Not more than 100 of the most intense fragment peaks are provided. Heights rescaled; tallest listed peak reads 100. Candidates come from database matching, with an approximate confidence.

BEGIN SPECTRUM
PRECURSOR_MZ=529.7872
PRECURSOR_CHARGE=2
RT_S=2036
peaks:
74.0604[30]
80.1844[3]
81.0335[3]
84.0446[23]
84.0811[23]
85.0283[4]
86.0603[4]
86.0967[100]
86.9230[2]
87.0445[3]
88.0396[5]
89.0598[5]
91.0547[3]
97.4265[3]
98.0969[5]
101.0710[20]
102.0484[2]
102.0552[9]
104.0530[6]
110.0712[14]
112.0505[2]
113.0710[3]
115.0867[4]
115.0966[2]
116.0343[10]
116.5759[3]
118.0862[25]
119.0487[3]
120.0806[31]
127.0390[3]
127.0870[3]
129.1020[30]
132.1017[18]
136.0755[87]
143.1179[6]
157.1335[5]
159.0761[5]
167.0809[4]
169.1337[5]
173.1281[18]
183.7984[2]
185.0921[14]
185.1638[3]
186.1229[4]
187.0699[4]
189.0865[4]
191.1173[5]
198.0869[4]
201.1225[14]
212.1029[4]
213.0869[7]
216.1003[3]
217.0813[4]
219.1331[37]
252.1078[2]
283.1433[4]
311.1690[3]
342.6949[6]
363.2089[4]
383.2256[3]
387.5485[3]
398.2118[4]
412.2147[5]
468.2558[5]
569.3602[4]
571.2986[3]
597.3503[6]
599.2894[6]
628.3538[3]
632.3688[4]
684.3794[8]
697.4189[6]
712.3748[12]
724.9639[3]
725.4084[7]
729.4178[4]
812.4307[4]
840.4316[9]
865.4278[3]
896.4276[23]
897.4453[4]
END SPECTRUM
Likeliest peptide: DPVRMLQTV
Estimated probability: 99%
Modified residues: none
Elemental formula: C45H79N13O14S
Theoretical neutral mass: 1057.5590 Da
Error: +0.8 ppm
Share of listed intensity explained: 44%
Cleavages seen: 6 of 8
From protein: Inhibitor of Bruton tyrosine kinase (IBTK, Q9P2D0)
Location: 715-723
Organism: Homo sapiens
Order not shown by the fragments: D1-P2, V3-R4
Ions assigned: 74.06 is T immonium; 84.04 is Q-NH3 immonium; 86.10 is L/I immonium; 88.04 is a1; 101.07 is Q immonium; 104.05 is M immonium; 118.09 is y1; 185.09 is a2; 201.12 is y2-H2O; 213.09 is b2; 219.13 is y2; 412.21 is b7-NH3(2+); 468.26 is b4; 571.30 is a5; 597.35 is int PVRML; 599.29 is b5; 684.38 is a6; 712.37 is b6; 725.41 is int PVRMLQ; 729.42 is y6-H2O; 840.43 is b7

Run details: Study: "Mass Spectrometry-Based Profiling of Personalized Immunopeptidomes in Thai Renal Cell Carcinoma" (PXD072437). The origin of the sample is Homo sapiens. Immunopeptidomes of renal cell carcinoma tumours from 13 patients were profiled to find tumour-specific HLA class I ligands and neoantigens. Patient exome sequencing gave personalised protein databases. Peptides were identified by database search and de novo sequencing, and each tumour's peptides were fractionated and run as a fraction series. Sample conditions: material: kidney tumour tissue; clinical group: renal cell carcinoma; extract: HLA class I immunopeptides (W6/32 immunoprecipitation); fraction: 3. Protease digestion: not performed. What were the spectra measured on? Q Exactive HF.